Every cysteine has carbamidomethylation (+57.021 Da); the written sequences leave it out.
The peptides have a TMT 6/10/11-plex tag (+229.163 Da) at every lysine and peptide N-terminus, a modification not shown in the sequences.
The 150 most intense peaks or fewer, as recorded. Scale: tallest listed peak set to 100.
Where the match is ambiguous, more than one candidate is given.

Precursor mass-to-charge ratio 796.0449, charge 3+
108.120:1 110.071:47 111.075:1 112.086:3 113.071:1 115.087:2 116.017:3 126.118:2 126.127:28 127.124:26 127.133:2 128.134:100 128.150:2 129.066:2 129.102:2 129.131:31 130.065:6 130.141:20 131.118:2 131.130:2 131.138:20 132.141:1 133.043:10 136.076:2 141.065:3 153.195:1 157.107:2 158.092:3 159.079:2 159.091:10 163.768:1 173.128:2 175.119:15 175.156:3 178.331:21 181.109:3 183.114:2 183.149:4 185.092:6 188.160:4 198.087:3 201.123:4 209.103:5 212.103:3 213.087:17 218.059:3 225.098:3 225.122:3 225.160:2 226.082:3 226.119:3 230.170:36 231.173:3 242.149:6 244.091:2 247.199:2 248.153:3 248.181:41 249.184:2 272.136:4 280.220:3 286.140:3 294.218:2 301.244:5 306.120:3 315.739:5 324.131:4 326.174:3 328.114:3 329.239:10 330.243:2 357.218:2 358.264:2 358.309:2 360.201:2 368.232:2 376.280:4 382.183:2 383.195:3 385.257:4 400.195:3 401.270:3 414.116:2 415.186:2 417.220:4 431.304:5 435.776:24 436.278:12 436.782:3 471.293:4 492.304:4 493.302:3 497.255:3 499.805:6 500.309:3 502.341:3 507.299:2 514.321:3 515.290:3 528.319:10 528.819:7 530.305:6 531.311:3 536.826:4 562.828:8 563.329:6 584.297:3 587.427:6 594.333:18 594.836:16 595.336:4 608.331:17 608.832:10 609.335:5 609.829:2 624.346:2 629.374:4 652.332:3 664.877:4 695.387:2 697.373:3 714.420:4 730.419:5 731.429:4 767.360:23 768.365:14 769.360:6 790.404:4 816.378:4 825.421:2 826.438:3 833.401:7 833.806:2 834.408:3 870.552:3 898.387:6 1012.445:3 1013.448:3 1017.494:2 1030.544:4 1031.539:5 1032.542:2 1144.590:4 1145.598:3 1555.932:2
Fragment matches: 175.119: y1 +R; 417.220: y3 +QN; 530.305: y4 +I; 629.374: y5 +V; 730.419: y6 +T; 1030.544: y9 +GGW; 1144.590: y10 +N; 329.239: b1 +V; 492.304: b2 +Y; 652.332: b3 +C; 767.360: b4 +D; 1012.445: b6 +MN; 157.107: y1-18; 158.092: y1-17; 272.136: y2-17; 400.195: y3-17; 301.244: a1; 112.086: immonium R-17; 133.043: immonium C(cam); 136.076: immonium Y; 159.091: immonium W; 230.170: whole tag; 126.118: reporter ion; 126.127: reporter ion; 127.124: reporter ion; 127.133: reporter ion; 128.134: reporter ion; 129.131: reporter ion; 130.141: reporter ion; 131.138: reporter ion; 132.141: reporter ion 13C; 231.173: whole tag 13C; 330.243: b1 13C; 493.302: b2 13C; 531.311: y4 13C; 731.429: y6 13C; 768.365: b4 13C; 1013.448: b6 13C; 1031.539: y9 13C; 1032.542: y9 13C2; 1145.598: y10 13C
Rank 1: VYCDMNTENGGWTVIQNR 99%
Mods: only the fixed ones
Chemical formula: C98[13C]4H157N28[15N]O33S2
Calculated mass: 2385.1045 Da
Mass error: +3.5 ppm
Bonds covered: 12 of 17
Source protein: Fibrinogen beta chain (FGB, P02675)
Taxon: Homo sapiens
Measured neutral mass: 2385.113 Da
Order not fixed by the main ion series: M5-N6, T7-E8, G10-W12, Q16-N17

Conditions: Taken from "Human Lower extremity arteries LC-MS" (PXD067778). Species sampled: Homo sapiens. The study screens proteins in lower extremity arteries from patients with type 2 diabetes and from non-diabetic controls to find therapeutic targets for diabetic vascular complications. Three diabetic and three control artery samples, obtained at amputation, were labelled with a 6-plex TMT and measured together in repeated injections. Recorded for this sample: material: lower extremity artery. Peptides were generated by digestion with trypsin. Data were collected with HCD fragmentation on TripleTOF 5600.